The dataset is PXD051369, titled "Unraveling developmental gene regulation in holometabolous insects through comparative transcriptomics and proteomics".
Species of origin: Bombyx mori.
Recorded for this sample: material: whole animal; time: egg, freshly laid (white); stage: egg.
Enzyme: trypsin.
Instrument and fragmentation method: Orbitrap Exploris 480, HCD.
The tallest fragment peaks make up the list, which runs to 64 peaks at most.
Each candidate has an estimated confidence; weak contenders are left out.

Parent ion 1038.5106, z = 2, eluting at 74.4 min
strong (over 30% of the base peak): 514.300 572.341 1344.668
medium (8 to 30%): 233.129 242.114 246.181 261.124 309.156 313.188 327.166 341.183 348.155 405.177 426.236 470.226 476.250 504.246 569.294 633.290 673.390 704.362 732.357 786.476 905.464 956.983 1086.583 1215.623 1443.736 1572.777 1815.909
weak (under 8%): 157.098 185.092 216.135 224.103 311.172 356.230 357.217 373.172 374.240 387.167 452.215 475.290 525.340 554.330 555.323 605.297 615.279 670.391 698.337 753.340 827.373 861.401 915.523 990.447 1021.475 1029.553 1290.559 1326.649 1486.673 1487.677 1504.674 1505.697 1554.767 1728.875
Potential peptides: {"YPSGVEVEEGNELTPTQVK": "99%"}
PTMs: none | Molecular formula: C90H142N22O34 | Calculated monoisotopic mass: 2075.0059 Da | Mass error: +0.4 ppm | Matched intensity: 82% | Backbone bonds with an ion: 17 of 18 | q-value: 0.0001 | Source protein: OV-16 antigen (A0A8R2AGK3) | Position in protein: 56-74 | Taxon: Bombyx mori | Precursor neutral mass: 2075.007 Da
Assignments: y2 = 246.181, y3 = 374.240, y4 = 475.290, y5 = 572.341, y6 = 673.390, y7 = 786.476, y8 = 915.523, y9 = 1029.553, y10 = 1086.583, y11 = 1215.623, y12 = 1344.668, y13 = 1443.736, y14 = 1572.777, y16 = 1728.875, y17 = 1815.909, y18++ = 956.983, b2 = 261.124, b3 = 348.155, b4 = 405.177, b5 = 504.246, b6 = 633.290, b7 = 732.357, b8 = 861.401, b9 = 990.447, b12 = 1290.559, b14 = 1504.674, y3-H2O = 356.230, y3-NH3 = 357.217, y5-H2O = 554.330, y12-H2O = 1326.649, y14-H2O = 1554.767, b4-H2O = 387.167, b6-H2O = 615.279, b14-H2O = 1486.673, a2 = 233.129, a5 = 476.250, a6 = 605.297, a7 = 704.362, internal GV = 157.098, internal PS = 185.092, internal PSG-H2O = 224.103, internal PSG = 242.114, internal PTQ-H2O = 309.156, internal PTQ = 327.166, internal PSGV = 341.183, internal SGVE = 373.172, internal PTQV = 426.236, internal PSGVE = 470.226, internal PSGVEV = 569.294, b14-H2O isotope = 1487.677